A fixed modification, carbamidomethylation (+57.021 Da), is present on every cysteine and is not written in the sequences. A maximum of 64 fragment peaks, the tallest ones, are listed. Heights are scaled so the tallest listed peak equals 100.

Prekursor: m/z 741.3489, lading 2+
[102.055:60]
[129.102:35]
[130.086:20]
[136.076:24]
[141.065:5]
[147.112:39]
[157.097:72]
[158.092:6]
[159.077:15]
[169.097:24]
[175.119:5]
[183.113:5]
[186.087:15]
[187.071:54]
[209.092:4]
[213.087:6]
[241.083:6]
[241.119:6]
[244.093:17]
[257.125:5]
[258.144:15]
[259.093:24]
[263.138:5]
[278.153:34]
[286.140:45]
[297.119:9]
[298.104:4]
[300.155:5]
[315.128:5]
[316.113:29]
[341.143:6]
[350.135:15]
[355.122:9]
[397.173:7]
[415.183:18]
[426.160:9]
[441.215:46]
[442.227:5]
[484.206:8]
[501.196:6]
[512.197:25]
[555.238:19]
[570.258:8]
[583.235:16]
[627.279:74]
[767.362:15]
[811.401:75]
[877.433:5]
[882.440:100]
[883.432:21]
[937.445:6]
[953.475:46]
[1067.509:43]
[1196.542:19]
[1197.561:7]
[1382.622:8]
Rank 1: VGEENAAALGEYMK
Certainty: almost certain
PTMs: none; Formula: C63H100N16O23S; Error: -2.4 ppm; Matched intensity: 84%; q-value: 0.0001; Measured neutral mass: 1480.683 Da; Residues the ladder does not order: A8-L9
Assignments:
[102.055:60] = immonium E
[129.102:35] = a2
[130.086:20] = y1-NH3
[136.076:24] = immonium Y
[141.065:5] = ?
[147.112:39] = y1
[157.097:72] = b2
[158.092:6] = NA-CO internal
[159.077:15] = GE-CO internal
[169.097:24] = ?
[175.119:5] = ?
[183.113:5] = ?
[186.087:15] = NA internal
[187.071:54] = GE internal
[209.092:4] = ?
[213.087:6] = ?
[241.083:6] = EE-H2O internal
[241.119:6] = ?
[244.093:17] = EN internal
[257.125:5] = NAA internal
[258.144:15] = a3
[259.093:24] = EE internal
[263.138:5] = ?
[278.153:34] = y2
[286.140:45] = b3
[297.119:9] = ENA-H2O internal
[298.104:4] = GEE-H2O internal
[300.155:5] = LGE internal
[315.128:5] = ENA internal
[316.113:29] = GEE internal
[341.143:6] = ?
[350.135:15] = GEY internal
[355.122:9] = ?
[397.173:7] = b4-H2O
[415.183:18] = b4
[426.160:9] = ?
[441.215:46] = y3
[442.227:5] = ?
[484.206:8] = ?
[501.196:6] = ?
[512.197:25] = b5-NH3
[555.238:19] = ?
[570.258:8] = y4
[583.235:16] = b6-NH3
[627.279:74] = y5
[767.362:15] = ?
[811.401:75] = y7
[877.433:5] = ?
[882.440:100] = y8
[883.432:21] = ?
[937.445:6] = ?
[953.475:46] = y9
[1067.509:43] = y10
[1196.542:19] = ?
[1197.561:7] = ?
[1382.622:8] = y13

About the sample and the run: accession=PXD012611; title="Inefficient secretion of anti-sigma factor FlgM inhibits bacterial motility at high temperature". Sample origin: Escherichia coli. Experimental condition: run type: fraction series; material: cells; pool: peptides of all growth temperatures (37°C and 42°C); extract: high pH reversed-phase peptide fraction. Peptides were generated by digestion with trypsin. Data were collected on Q Exactive.